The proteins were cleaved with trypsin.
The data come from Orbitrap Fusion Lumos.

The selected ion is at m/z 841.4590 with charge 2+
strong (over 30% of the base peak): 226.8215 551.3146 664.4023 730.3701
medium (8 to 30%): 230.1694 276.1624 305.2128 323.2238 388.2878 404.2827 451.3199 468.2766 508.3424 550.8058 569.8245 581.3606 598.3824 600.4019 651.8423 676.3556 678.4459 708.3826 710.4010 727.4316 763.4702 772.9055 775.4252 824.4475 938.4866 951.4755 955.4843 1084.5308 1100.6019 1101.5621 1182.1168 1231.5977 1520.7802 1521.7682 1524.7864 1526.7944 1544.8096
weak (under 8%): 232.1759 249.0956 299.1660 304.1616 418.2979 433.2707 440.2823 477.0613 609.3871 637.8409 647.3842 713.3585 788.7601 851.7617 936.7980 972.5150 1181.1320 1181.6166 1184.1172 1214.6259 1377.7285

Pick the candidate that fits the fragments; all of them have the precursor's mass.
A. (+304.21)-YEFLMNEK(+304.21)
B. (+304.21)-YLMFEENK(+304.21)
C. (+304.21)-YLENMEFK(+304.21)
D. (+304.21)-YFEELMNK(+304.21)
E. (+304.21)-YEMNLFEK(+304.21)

Answer: C ((+304.21)-YLENMEFK(+304.21)). b and y ions with a match: 4 for A, 6 for B, 12 for C, 4 for D and 6 for E.

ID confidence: confident
Explained peaks: 305.2128 is intact tag; 440.2823 is a1+; 451.3199 is y1+; 468.2766 is b1+; 581.3606 is b2+; 598.3824 is y2+; 710.4010 is b3+; 727.4316 is y3+; 824.4475 is b4+; 955.4843 is b5+; 972.5150 is y5+; 1084.5308 is b6+; 1101.5621 is y6+; 1231.5977 is b7+